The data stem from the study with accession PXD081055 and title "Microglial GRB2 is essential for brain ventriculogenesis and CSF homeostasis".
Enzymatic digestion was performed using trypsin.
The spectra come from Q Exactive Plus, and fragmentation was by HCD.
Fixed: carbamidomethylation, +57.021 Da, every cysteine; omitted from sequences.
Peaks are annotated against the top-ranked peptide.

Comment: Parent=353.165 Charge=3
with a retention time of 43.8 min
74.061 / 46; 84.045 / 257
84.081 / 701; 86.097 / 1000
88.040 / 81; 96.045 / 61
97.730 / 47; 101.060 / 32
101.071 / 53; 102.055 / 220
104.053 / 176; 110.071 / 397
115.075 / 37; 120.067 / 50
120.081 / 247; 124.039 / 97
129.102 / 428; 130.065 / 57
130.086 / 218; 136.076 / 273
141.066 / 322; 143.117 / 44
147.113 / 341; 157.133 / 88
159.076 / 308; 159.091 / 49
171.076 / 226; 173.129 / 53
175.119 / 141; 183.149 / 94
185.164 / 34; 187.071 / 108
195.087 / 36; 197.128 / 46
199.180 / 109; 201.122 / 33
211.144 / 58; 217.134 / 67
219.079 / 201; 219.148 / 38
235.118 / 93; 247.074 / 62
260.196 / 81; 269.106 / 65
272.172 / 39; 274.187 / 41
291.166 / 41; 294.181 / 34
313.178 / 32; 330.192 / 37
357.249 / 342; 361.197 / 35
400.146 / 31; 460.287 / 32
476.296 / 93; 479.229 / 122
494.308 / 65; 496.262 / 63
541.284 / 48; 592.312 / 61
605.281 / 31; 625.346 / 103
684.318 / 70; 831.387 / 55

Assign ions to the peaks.
- y1, 147.113
- y1²⁺, 74.061
- y2, 260.196
- y3, 357.249
- y4, 494.308
- y5, 625.346
- y5²⁺, 313.178
- b2, 187.071
- y1-H2O, 129.102
- y1-NH3, 130.086
- y4-H2O, 476.296
- a2, 159.076
- int MMH, 400.146
- imm(E-H2O), 84.045
- imm(K-NH3), 84.081
- imm(L/I), 86.097
- imm(D), 88.040
- imm(E), 102.055
- imm(M), 104.053
- imm(H), 110.071

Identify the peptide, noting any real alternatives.
GEDMMHPLK
ID confidence: 99%